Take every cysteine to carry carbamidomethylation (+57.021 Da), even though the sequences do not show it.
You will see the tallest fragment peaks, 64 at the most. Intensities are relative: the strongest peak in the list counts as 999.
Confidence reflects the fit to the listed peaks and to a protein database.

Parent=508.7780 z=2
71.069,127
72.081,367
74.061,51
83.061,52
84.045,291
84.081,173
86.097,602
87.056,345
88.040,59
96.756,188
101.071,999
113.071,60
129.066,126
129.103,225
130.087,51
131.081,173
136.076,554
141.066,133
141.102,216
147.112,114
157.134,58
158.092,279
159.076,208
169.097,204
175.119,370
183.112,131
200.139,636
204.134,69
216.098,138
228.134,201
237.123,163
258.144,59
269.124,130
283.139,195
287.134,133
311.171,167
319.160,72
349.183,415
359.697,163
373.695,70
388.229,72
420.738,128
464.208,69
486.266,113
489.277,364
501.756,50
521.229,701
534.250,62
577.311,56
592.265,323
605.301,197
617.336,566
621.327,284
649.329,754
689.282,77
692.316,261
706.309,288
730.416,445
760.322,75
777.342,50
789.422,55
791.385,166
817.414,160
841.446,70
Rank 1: ASQLQTNVR, probability 99%
Molecular formula: C41H73N15O15 | Theoretical neutral mass: 1015.5411 Da | Mass error: +0.4 ppm | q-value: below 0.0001 | From protein: protein kinase C (TRIADDRAFT_20881, B3RNW1) | Location: 438-446 | Order not shown by the fragments: A1-S2, N7-V8
Labelled peaks: 101.071 -> imm Q | 86.097 -> imm L/I | 617.336 -> y5 | 730.416 -> y6 | 175.119 -> y1 | 72.081 -> imm V | 489.277 -> y4 | 87.056 -> imm N | 84.045 -> imm Q-NH3 | 158.092 -> y1-NH3 | 159.076 -> b2 | 131.081 -> a2 | 141.066 -> b2-H2O | 287.134 -> b3 | 269.124 -> b3-H2O | 420.738 -> y7-H2O^2 | 388.229 -> y3 | 841.446 -> y7-NH3 | 74.061 -> imm T
Looks chimeric with: LRDTYPANAGDSSR (3+), giving 349.183 -> y3 | 464.208 -> y4 | 486.266 -> b4 | 521.229 -> y5 | 592.265 -> y6 | 649.329 -> b5 | 706.309 -> y7 | 777.342 -> y8 | 817.414 -> b7

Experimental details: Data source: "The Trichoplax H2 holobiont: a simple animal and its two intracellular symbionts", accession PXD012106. This sample is of Trichoplax sp. H2 origin. Proteolytic enzyme: trypsin. Data were collected with HCD fragmentation on Q Exactive.